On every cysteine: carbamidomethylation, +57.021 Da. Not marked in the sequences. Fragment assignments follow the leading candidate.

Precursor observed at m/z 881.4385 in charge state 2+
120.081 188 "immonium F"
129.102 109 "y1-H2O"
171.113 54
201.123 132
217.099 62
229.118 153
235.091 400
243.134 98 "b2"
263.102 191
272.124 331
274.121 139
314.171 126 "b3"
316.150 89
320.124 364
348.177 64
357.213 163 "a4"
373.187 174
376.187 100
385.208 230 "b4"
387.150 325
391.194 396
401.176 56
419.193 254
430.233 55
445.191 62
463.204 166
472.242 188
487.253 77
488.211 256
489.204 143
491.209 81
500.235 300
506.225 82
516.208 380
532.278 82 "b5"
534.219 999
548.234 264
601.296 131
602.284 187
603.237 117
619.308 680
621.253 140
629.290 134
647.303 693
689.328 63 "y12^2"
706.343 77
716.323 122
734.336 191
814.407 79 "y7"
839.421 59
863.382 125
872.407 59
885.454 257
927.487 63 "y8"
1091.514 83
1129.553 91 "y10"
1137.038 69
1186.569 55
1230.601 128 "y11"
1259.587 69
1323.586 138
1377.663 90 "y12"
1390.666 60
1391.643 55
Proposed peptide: LEAAFTSDLGGYDKFK [90%]
PTMs: none; Matched intensity: 13%; Cleavages seen: 7 of 15; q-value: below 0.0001; Precursor neutral mass: 1760.862 Da; Residues the ladder does not order: L1-E2, S7-D8, G10-K16

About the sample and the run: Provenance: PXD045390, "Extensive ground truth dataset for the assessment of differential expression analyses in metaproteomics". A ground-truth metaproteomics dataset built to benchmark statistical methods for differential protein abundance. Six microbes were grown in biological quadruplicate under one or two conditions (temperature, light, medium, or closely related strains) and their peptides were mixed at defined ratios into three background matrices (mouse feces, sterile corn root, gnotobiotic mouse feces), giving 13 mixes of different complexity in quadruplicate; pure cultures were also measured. Enzyme used for proteolysis: trypsin. The instrument was Orbitrap Exploris 480, and the fragmentation method was HCD.